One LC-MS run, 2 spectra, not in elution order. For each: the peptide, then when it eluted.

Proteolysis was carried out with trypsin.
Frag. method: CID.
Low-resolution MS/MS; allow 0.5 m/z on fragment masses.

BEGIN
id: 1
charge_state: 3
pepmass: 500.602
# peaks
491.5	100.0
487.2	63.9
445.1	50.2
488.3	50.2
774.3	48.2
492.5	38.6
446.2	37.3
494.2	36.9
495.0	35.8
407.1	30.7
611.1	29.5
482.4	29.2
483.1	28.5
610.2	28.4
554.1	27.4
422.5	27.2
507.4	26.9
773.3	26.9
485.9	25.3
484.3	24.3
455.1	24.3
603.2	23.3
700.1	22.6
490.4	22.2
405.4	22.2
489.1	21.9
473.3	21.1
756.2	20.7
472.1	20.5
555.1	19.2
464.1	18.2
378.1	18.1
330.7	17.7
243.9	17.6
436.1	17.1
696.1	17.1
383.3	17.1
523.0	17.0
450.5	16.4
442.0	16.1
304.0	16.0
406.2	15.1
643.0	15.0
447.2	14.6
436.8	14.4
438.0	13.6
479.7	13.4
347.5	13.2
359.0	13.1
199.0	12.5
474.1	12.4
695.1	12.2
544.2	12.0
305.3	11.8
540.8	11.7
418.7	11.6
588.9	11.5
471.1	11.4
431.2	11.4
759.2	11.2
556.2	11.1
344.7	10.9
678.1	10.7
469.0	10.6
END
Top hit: GSAASAELLGRPGASR (95%)
Matched peaks: 407.1: y8++, 445.1: b6, 487.2: y5, 507.4: b11++, 643.0: y13++, 700.1: y7
Recorded at 31.5 min

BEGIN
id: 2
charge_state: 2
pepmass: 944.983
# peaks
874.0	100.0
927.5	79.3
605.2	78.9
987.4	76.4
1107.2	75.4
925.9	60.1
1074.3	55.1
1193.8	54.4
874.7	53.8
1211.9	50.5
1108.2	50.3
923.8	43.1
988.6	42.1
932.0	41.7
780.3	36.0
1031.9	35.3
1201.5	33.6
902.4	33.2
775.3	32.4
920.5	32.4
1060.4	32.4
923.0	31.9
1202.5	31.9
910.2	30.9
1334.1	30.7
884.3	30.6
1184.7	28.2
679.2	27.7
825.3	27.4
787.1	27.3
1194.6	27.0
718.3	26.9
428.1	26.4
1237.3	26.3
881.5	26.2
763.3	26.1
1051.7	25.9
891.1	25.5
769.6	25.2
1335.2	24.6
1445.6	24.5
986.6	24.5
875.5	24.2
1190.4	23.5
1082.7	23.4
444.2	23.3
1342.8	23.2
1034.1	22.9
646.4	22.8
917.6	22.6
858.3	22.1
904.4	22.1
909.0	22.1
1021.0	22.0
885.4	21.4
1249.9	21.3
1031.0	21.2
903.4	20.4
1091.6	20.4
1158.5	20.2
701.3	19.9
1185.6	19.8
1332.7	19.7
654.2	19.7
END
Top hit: AEINEMTIIVEDSPLSK (99%)
Matched peaks: 428.1: b4, 444.2: y4, 646.4: y6, 775.3: y7, 884.3: b8-H2O, 885.4: b8-H2O isotope, 902.4: b8, 903.4: b8 isotope, 987.4: y9, 1201.5: y11, 1202.5: y11 isotope, 1332.7: y12, 1445.6: b13
Recorded at 75.6 min